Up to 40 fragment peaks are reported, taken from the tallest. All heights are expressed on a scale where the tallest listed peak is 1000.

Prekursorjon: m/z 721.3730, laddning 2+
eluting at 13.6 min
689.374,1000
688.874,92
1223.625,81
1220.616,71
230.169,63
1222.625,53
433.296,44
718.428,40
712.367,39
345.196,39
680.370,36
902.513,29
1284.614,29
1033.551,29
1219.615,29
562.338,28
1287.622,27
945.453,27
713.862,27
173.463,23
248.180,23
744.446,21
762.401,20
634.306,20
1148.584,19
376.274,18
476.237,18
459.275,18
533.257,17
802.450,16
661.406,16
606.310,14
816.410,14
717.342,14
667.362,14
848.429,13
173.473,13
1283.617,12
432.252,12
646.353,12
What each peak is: 230.169 -> intact tag, 345.196 -> b1, 376.274 -> y1, 433.296 -> y2, 476.237 -> b2, 533.257 -> b3, 562.338 -> y3, 606.310 -> a4, 634.306 -> b4, 661.406 -> y4, 689.374 -> parent-64^2+, 712.367 -> parent-18^2+, 717.342 -> b5-64, 744.446 -> y5-64, 816.410 -> b6-64, 902.513 -> y7-64, 945.453 -> b7-64, 1033.551 -> y8-64
Likeliest peptide: (tmt)-DMGTM(ox)VEGK(tmt) (confidence 90%)
Chemical formula: C54[13C]8H106N12[15N]2O20S2
Monoisotopic mass: 1440.7358 Da
Mass error: -3.0 ppm
Species: Chaetomium thermophilum

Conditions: The sample derives from Thermochaetoides thermophila. Conditions of this sample: strain: CGMCC 3.17990; material: mycelium; medium: CCM medium; time: 3 days growth; temperature: 30, 50 and 55 °C mixed in one TMT set; fraction: 9. The protease used was trypsin. MS/MS on Q Exactive Plus, fragmentation by HCD.